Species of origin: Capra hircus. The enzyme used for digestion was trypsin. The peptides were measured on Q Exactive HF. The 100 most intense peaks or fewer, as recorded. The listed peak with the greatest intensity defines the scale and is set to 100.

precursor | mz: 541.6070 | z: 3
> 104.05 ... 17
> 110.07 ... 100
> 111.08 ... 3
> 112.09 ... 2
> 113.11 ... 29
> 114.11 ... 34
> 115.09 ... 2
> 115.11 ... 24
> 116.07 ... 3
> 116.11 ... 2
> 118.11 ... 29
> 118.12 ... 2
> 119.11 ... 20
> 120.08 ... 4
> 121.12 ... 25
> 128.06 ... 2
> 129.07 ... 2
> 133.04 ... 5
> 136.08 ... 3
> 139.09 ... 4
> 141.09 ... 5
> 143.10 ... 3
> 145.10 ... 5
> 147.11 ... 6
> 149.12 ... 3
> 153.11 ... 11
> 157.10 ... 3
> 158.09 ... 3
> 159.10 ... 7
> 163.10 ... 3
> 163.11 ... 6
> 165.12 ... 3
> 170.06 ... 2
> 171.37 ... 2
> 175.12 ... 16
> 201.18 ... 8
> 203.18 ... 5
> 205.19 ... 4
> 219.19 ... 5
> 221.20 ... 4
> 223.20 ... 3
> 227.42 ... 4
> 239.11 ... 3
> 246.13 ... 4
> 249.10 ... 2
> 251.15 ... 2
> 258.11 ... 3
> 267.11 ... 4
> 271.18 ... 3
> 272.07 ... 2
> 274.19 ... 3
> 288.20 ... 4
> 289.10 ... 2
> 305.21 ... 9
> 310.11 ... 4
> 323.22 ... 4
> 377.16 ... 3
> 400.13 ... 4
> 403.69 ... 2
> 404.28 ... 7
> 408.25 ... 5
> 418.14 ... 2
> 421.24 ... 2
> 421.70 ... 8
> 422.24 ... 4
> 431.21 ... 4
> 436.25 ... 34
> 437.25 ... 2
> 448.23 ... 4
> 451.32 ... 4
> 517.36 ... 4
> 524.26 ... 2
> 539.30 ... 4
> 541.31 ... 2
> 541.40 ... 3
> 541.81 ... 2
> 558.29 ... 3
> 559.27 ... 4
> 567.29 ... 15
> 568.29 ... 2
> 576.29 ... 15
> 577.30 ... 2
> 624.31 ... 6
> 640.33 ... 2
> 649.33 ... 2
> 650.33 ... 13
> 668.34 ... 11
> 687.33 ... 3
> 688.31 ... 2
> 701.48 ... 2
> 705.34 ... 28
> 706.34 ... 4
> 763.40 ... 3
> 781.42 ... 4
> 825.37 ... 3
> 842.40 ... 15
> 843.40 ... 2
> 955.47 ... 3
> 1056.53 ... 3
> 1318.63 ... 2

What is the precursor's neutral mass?
1621.799 Da, which is the difference m/z − 1.00728 multiplied by 3.

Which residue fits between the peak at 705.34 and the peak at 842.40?
Taking the difference yields 137.06, in agreement with histidine (H), residue mass 137.06.

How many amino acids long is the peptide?
Residue count: 10.

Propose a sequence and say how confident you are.
(itraq8)-MMTLHEQC(cam)IR - very strong, 99%

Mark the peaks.
| m/z | ion |
|---|---|
| 104.05 | immonium M |
| 110.07 | immonium H |
| 111.08 | immonium H+i |
| 112.09 | immonium R-NH3 |
| 113.11 | reporter ion |
| 114.11 | reporter ion |
| 115.11 | reporter ion |
| 116.11 | reporter ion |
| 118.11 | reporter ion |
| 118.12 | reporter ion |
| 119.11 | reporter ion |
| 121.12 | reporter ion |
| 133.04 | immonium C(cam) |
| 158.09 | y_1-NH3 |
| 175.12 | y_1 |
| 239.11 | int. HE-CO |
| 249.10 | int. HE-H2O |
| 251.15 | int. LH |
| 258.11 | int. EQ |
| 267.11 | int. HE |
| 271.18 | y_2-NH3 |
| 288.20 | y_2 |
| 289.10 | int. QC(cam) |
| 305.21 | cleaved tag |
| 400.13 | int. EQC(cam)-H2O |
| 408.25 | a_1 |
| 418.14 | int. EQC(cam) |
| 421.70 | y_6²⁺ |
| 431.21 | y_3-NH3 |
| 436.25 | b_1 |
| 437.25 | b_1+i |
| 448.23 | y_3 |
| 524.26 | b_6²⁺ |
| 539.30 | a_2 |
| 559.27 | y_4-NH3 |
| 567.29 | b_2 |
| 576.29 | y_4 |
| 577.30 | y_4+i |
| 650.33 | b_3-H2O |
| 668.34 | b_3 |
| 687.33 | y_5-H2O |
| 688.31 | y_5-NH3 |
| 705.34 | y_5 |
| 706.34 | y_5+i |
| 763.40 | b_4-H2O |
| 781.42 | b_4 |
| 825.37 | y_6-NH3 |
| 842.40 | y_6 |
| 843.40 | y_6+i |
| 955.47 | y_7 |
| 1056.53 | y_8 |